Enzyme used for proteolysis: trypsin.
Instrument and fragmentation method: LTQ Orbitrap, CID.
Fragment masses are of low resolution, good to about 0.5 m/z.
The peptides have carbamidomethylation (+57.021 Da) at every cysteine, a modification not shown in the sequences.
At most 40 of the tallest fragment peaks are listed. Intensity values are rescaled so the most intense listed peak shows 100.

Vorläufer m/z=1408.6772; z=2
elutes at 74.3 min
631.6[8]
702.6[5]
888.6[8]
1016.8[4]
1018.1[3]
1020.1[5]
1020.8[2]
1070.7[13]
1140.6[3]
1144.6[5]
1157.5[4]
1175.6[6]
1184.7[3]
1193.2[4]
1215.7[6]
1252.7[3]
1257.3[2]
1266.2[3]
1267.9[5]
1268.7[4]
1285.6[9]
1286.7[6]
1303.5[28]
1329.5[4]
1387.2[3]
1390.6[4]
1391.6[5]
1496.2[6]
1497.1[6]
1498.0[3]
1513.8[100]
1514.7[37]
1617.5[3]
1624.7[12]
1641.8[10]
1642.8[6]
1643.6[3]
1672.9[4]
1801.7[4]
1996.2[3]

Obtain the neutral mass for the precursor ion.
In daltons, 2815.340, from (m/z − 1.00728) × 2.

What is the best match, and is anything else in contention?
* TLAEFDTPNWQPSNAQQWAGGQITR (prob. 0.99)

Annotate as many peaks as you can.
y6 at 631.6, y7 at 702.6, y8 at 888.6, y9 at 1016.8, y10 at 1144.6, y11 at 1215.7, y14 at 1513.8, y15 at 1641.8, y18++ at 1020.1, y19++ at 1070.7, y22++ at 1266.2, b10 at 1175.6, b11 at 1303.5, b15 at 1672.9, y15-NH3 at 1624.7, y22-H2O++ at 1257.3, b10-H2O at 1157.5, b11-H2O at 1285.6, y14 iso1 at 1514.7, y15 iso1 at 1642.8

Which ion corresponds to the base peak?
m/z 1513.8, ion y14, the last 14 residues (PSNAQQWAGGQITR), charge 1+.